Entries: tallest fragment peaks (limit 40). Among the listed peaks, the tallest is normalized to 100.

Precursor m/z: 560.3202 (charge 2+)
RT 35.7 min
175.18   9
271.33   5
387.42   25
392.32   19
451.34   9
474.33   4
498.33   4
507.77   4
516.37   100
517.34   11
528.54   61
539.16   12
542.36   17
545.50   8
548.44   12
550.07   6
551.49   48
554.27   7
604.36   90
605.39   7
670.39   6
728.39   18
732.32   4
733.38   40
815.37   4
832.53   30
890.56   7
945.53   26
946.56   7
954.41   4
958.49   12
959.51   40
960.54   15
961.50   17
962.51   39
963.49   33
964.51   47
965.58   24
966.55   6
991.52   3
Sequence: [TMTpro]-SPDEVLR
Probability: 95%
Mods: a TMTpro tag on the N-terminus | Elemental formula: C42[13C]7H83N11[15N]2O16 | Monoisotopic mass: 1118.6256 Da | Error: +0.2 ppm | Matched intensity: 52% | Backbone bonds with an ion: 5 of 6 | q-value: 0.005 | From protein: Pleckstrin homology-like domain family A member 2 (PHLDA2, Q53GA4) | Organism: Homo sapiens | Precursor neutral mass: 1118.626 Da | Stretches of unproven order: P2-D3
Peak assignments: y1 = 175.18 | y2-NH3 = 271.33 | y3 = 387.42 | b1 = 392.32 | y4-H2O = 498.33 | y4 = 516.37 | y4 isotope = 517.34 | parent-H2O 2+ = 551.49 | b3 = 604.36 | b3 isotope = 605.39 | y6 = 728.39 | b4 = 733.38 | b5 = 832.53 | b6 = 945.53 | b6 isotope = 946.56

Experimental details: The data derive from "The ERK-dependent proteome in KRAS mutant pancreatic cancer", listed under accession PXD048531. Source species: Homo sapiens. The sample: material: cultured cells; health: pancreatic ductal adenocarcinoma (KRAS mutant); extract: total peptides (global proteome); multiplexed conditions: SCH772984 1 uM vs vehicle (DMSO), 1 h and 24 h; fraction: 8. Digestion enzyme: trypsin. The measurements used Orbitrap Fusion Lumos as the mass spectrometer and CID for fragmentation. Fragments were measured at unit resolution, so match them within 0.5 m/z.